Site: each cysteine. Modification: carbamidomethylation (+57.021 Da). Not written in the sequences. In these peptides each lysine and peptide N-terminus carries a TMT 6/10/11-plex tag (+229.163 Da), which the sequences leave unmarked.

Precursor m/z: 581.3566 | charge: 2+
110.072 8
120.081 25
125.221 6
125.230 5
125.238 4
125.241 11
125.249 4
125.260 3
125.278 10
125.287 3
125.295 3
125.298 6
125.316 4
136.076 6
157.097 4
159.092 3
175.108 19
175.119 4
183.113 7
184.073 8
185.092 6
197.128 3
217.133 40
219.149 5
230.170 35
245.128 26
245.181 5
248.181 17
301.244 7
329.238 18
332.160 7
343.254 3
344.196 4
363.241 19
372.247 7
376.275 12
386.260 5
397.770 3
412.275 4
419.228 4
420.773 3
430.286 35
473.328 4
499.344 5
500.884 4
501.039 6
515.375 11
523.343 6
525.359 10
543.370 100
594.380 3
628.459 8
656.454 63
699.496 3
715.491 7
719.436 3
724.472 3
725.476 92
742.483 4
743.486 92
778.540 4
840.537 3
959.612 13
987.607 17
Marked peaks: 120.081 Imm-F; 157.097 y2-H2O; 175.108 y2; 185.092 int. SP; 217.133 int. PF-CO; 230.170 whole tag; 245.128 int. PF; 301.244 a1; 329.238 b1; 332.160 int. SPF; 344.196 int. PFV; 412.275 b2-H2O; 419.228 y4; 430.286 b2; 515.375 a3; 525.359 b3-H2O; 543.370 b3; 628.459 a4; 656.454 b4; 715.491 a5; 725.476 b5-H2O; 743.486 b5; 840.537 b6; 959.612 a7; 987.607 b7
Likeliest peptide: VTLISPFVG (confidence 0.99)
Modifications: only the fixed ones
Precursor error: -1.9 ppm
Explained intensity: 74%
Cleavages seen: 7 of 8
Source protein: Transaldolase (taldo1, A0A8C5D3T3)
Specificity: one end was not made by the enzyme

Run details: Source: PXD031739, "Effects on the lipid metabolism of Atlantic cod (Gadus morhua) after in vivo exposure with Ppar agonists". Taxon: Gadus morhua. Sample details: material: liver. The sample was digested using trypsin. The peptide ions were fragmented by HCD; the mass spectrometer was Q Exactive.